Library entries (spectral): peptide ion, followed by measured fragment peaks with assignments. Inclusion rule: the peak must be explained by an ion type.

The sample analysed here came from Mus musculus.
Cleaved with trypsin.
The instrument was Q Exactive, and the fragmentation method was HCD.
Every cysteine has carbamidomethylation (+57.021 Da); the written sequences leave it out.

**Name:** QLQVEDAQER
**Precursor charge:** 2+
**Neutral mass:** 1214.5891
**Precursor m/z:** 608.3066
     Ion m/z       height          ion
--------------------------------------
      84.045          611 immonium E-18
      86.097          663 immonium L/I
     101.071          999           a1
     102.055          462   immonium E
     175.119          716           y1
     187.071          210      int(DA)
     214.155          570           a2
     224.139          355        b2-18
     225.123          166        b2-17
     242.150          275           b2
     304.161          133           y2
     315.130          122     int(DAQ)
     352.199          126        b3-18
     353.182          816        b3-17
     370.208          125           b3
     503.256          374           y4
     599.296          804 parent-18(2+)
     618.284          377           y5
     747.327          694           y6
     846.394          491           y7
     956.440          131        y8-18
     957.432          238        y8-17
     974.450          440           y8
Match confidence: 99%

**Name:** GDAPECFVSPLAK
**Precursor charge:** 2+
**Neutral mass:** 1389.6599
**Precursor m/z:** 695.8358
     Ion m/z       height          ion
--------------------------------------
     102.055          194   immonium E
     120.081          417   immonium F
     129.102          417        y1-18
     130.086          217        y1-17
     147.113          477           y1
     173.056          152           b2
     216.098           95           a3
     218.151          195           y2
     244.093          120           b3
     387.134          172     int(PEC)
     428.287          329           y4
     461.243          150       y8(2+)
     515.319          375           y5
     574.295          999      y10(2+)
     609.811          116      y11(2+)
     614.390          142           y6
     687.330          463 parent-17(2+)
     761.450          218           y7
     921.486          326           y8
    1050.538          196           y9
    1147.588          202          y10
Match confidence: 99%

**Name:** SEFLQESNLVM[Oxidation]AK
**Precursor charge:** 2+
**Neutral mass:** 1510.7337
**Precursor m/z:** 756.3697
     Ion m/z       height          ion
--------------------------------------
     120.080          341   immonium F
     129.103          189        y1-18
     130.086          117        y1-17
     147.113          162           y1
     201.123          119        y2-17
     217.082          295           b2
     218.150           94           y2
     364.153          192           b3
     365.188          159           y3
     574.794          110      y10(2+)
     747.360          999 parent-18(2+)
     907.444          181           y8
    1035.500          168           y9
Match confidence: 90%

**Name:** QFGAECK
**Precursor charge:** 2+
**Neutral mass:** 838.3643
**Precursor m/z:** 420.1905
     Ion m/z       height          ion
--------------------------------------
      84.045          590 immonium E-18
      84.081          999 immonium K-17
     101.071          543           a1
     102.055          477   immonium E
     120.081          560   immonium F
     129.102          867        y1-18
     130.086          337        y1-17
     133.043          148 immonium C(cam)
     147.113          616           y1
     259.108          146        b2-17
     290.123          138        y2-17
     307.143          310           y2
     411.184          370 parent-18(2+)
     418.174          148        y3-18
     436.187          112           y3
     564.245          402           y5
Match confidence: 98%

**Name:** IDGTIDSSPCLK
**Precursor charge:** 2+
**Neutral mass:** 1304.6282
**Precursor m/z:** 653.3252
     Ion m/z       height          ion
--------------------------------------
     129.102          999        y1-18
     130.086          569        y1-17
     147.113          481           y1
     201.123          852           a2
     229.118          484           b2
     286.139          153           b3
     369.178          356        b4-18
     387.186          190           b4
     517.276          315           y4
     604.308          147           y5
     644.319          144 parent-18(2+)
     691.340          284           y6
     806.371          729           y7
     919.459          396           y8
    1020.492          138           y9
    1077.510          240          y10
    1192.561          177          y11
Match confidence: 99%

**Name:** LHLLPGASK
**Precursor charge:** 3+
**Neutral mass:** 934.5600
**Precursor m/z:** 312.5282
     Ion m/z       height          ion
--------------------------------------
      70.065          999   immonium P
      84.081          182 immonium K-17
      86.097          475 immonium L/I
     101.071           16   int(GA-28)
     101.107           24   immonium K
     110.071           77   immonium H
     127.087           13   int(PG-28)
     129.066           26      int(GA)
     129.102          204        y1-18
     130.086           92        y1-17
     147.113          143           y1
     155.081           51      int(PG)
     159.076           10      int(AS)
     216.099           15     int(GAS)
     216.134           68        y2-18
     217.118           11        y2-17
     223.156           37           a2
     226.118           45     int(PGA)
     230.131          275       y5(2+)
     234.145          194           y2
     251.150          436           b2
     305.182           81           y3
     336.240           11           a3
     344.193           20        y4-18
     346.224           42        b3-18
     362.203          252           y4
     364.234          533           b3
     441.246           11        y5-18
     449.324           26           a4
     459.255           64           y5
     477.319           84           b4
Match confidence: 99%